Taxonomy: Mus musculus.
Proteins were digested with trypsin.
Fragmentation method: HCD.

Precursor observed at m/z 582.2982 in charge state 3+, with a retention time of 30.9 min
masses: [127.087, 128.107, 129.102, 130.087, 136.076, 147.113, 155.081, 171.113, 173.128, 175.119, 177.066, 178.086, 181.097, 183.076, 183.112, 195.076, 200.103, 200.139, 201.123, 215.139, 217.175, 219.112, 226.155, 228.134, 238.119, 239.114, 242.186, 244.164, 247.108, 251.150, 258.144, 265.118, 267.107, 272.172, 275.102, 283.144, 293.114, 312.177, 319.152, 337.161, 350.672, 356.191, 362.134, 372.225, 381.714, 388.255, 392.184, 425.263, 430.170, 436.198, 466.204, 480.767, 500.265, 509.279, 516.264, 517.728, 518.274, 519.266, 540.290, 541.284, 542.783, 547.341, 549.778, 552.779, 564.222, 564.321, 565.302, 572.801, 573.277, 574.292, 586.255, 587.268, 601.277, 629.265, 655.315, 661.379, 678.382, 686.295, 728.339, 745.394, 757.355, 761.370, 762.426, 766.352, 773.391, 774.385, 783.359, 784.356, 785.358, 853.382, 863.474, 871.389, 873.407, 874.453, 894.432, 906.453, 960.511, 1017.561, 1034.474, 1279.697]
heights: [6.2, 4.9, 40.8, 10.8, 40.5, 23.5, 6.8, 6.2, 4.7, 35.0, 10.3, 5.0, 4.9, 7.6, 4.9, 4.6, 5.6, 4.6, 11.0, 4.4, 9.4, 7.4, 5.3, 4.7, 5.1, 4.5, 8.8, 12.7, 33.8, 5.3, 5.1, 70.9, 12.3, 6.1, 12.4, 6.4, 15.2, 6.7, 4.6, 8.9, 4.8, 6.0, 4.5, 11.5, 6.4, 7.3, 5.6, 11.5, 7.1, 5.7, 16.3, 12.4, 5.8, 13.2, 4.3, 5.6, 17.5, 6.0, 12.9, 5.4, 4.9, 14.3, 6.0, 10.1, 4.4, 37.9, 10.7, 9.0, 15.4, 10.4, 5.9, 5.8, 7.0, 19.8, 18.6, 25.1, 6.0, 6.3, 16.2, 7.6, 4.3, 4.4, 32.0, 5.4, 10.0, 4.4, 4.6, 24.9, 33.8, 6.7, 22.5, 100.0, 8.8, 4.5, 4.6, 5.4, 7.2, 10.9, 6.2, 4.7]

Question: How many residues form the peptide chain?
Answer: Its length is 15 residues.

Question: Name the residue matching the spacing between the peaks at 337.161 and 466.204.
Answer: With a residue mass of 129.043, glutamate (E) matches the gap of 129.043.

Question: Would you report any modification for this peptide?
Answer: No, none to report.

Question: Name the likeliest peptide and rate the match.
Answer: AQHEYVGPTTNFRPK (confident, 99%)

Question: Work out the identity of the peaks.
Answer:
* 129.102 = y1-H2O
* 130.087 = y1-NH3
* 136.076 = Y immonium
* 147.113 = y1
* 183.076 = b2-NH3
* 200.103 = b2
* 226.155 = y2-H2O
* 244.164 = y2
* 319.152 = b3-H2O
* 337.161 = b3
* 381.714 = y6(2+)
* 392.184 = int(EYV)
* 430.170 = int(HEY)
* 466.204 = b4
* 480.767 = y8(2+)
* 500.265 = y9-H2O(2+)
* 509.279 = y9(2+)
* 519.266 = int(TNFR)
* 547.341 = y4
* 601.277 = a5
* 629.265 = b5
* 661.379 = y5
* 728.339 = b6
* 745.394 = y6-NH3
* 762.426 = y6
* 773.391 = y13(2+)
* 785.358 = b7
* 863.474 = y7
* 960.511 = y8
* 1017.561 = y9
* 1279.697 = y11

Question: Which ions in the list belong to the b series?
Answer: b2, b3, b4, b5, b6 and b7.